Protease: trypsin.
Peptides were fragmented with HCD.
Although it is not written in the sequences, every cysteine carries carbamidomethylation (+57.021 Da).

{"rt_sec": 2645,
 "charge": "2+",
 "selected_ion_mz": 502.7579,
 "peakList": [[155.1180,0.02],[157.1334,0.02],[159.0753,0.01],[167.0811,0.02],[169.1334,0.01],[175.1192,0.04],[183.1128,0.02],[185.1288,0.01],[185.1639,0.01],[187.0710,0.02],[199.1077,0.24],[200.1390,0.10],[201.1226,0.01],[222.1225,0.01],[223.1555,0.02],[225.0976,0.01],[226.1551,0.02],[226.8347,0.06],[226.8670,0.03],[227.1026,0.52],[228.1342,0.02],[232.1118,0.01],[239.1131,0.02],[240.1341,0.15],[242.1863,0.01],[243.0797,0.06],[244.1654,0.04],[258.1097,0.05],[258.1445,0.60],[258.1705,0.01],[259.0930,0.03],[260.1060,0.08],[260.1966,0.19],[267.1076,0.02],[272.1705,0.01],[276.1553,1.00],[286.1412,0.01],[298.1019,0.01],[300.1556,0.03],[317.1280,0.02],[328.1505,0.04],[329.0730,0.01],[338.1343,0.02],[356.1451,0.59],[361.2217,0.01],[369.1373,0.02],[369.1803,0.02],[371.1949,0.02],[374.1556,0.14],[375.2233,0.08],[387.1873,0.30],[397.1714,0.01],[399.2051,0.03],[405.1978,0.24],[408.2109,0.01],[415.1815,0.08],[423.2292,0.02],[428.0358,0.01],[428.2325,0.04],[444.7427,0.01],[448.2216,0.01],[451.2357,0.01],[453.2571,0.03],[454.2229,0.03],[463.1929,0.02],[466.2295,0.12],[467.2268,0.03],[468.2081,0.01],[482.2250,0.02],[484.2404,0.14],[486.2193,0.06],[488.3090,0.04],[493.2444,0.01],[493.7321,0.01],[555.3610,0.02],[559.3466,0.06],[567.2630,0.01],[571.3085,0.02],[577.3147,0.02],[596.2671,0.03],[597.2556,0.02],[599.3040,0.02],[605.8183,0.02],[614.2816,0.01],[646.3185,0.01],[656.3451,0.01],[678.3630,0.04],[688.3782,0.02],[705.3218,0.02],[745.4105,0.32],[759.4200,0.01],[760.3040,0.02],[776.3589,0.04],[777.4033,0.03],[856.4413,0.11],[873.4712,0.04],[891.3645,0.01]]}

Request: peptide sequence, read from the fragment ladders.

The precursor appears at m/z 502.7579 with charge 2+; its neutral mass is 1003.501 Da.

Here is the y series, read from the C-terminus and starting from water plus a proton (19.018):
y2 260.1966: +241.1788 = a mass that would fit K + L/I
y3 375.2233: +115.0267 = D
y4 488.3090: +113.0857 = L/I
y5 559.3466: +71.0376 = A
y 745.4105: +186.0639 = a mass that would fit W, or A + D, or E + G
y 873.4712: +128.0607 = Q
Between the last y ion and the whole peptide (MH+): 131.04 = M

b series, read from the N-terminus, beginning at a proton (1.007):
b2 260.1060: +259.0987 = a mass that would fit C(+57.02) + V, or M + Q
b3 317.1280: +57.0220 = G

Between the cleavages of b 317.1280 and y 559.3466, by the precursor mass: 129.04 = E

What the steps support is MQGEALD<241.1788>; they leave the rest open. Read L as L or I.

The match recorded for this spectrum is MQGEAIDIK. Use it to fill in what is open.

IK weighs 241.179, for the gap of 241.1788.
The whole peptide comes to 1003.501 Da, against 1003.501 measured.

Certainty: high
What each peak is:
ion	m/z
a2	232.11
y2-18	242.19
b2-17	243.08
b2	260.11
y2	260.20
b3	317.13
y3	375.22
y8-18^2	428.23
y4	488.31
y5	559.35
y7	745.41
y8-17	856.44
y8	873.47